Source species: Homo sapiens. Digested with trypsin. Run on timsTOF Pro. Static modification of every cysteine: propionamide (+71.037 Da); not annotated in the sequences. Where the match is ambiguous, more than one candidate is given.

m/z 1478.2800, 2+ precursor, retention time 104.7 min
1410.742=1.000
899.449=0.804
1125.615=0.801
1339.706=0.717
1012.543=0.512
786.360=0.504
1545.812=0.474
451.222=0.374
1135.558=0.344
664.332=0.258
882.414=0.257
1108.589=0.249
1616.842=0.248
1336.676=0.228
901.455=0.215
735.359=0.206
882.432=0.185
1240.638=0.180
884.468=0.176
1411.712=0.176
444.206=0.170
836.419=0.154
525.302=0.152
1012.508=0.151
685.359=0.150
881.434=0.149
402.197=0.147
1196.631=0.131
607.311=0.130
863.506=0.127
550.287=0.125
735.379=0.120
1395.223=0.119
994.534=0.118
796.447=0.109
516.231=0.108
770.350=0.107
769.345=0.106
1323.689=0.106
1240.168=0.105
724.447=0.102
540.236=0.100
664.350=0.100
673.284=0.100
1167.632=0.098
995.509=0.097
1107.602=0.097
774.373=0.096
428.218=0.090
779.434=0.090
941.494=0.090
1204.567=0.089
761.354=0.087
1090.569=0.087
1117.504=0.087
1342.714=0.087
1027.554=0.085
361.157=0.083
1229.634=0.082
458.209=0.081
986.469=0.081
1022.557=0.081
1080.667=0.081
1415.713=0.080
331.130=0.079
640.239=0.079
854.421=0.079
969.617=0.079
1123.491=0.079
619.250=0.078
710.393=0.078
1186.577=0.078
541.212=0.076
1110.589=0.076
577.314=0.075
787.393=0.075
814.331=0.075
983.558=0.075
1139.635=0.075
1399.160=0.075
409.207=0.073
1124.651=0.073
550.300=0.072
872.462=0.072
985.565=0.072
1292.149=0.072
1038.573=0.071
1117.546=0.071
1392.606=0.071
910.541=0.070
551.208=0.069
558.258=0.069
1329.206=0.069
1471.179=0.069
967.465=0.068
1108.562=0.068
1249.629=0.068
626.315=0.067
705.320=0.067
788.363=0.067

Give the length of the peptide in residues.
Length: 29 residues.

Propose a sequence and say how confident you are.
SENVQDLLLLDVAPLSLGLETAGGVM[Oxidation]TAL (confidence 99%)

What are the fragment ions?
331.130 = b3 | 451.222 = y4 | 540.236 = b5-H2O | 550.287 = y5 | 558.258 = b5 | 607.311 = y6 | 664.332 = y7 | 673.284 = b6 | 735.379 = y8 | 769.345 = b7-NH3 | 786.360 = b7 | 836.419 = y9 | 881.434 = b8-H2O | 882.414 = b8-NH3 | 899.449 = b8 | 994.534 = b9-H2O | 995.509 = b9-NH3 | 1012.543 = b9 | 1107.602 = b10-H2O | 1108.589 = b10-NH3 | 1117.546 = y12-H2O | 1125.615 = b10 | 1135.558 = y12 | 1240.638 = b11 | 1339.706 = b12 | 1410.742 = b13 | 1545.812 = y16 | 1616.842 = y17

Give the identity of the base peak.
The signal at m/z 1410.742 is annotated b13: the first 13 residues (SENVQDLLLLDVA), charge 1+.

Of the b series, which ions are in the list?
b3, b5, b6, b7, b8, b9, b10, b11, b12 and b13.

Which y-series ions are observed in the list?
y4, y5, y6, y7, y8, y9, y12, y16 and y17.

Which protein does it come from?
Heat shock 70 kDa protein 1A (HSPA1A, P0DMV8), residues 385 to 413.